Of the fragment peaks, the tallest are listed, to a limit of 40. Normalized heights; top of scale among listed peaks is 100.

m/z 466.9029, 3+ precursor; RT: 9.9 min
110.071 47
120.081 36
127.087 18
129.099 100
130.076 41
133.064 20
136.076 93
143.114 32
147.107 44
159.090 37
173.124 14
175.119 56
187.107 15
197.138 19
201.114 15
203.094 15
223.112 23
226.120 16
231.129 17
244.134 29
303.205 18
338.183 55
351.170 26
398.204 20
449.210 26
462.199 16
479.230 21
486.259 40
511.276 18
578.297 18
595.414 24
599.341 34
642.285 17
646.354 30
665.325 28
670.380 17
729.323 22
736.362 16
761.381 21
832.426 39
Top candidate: KDELIASYQGM(+15.99)K
Certainty: confident, 99%
Modified residues: oxidation on M11
Calculated monoisotopic mass: 1397.6861 Da
Mass error: +0.6 ppm
Explained intensity: 33%
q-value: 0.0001
Order taken from the database: K1-D2, E3-L4, G10-K12
Peak annotations:
mz,ion
351.170,y3
479.230,y4
642.285,y5
729.323,y6
578.297,y10²⁺
244.134,b2
486.259,b4
599.341,b5
670.380,b6
462.199,y4-NH3
665.325,y6-CH4SO
736.362,y7-CH4SO
226.120,b2-H2O
136.076,imm Y

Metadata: Proteins were digested with trypsin.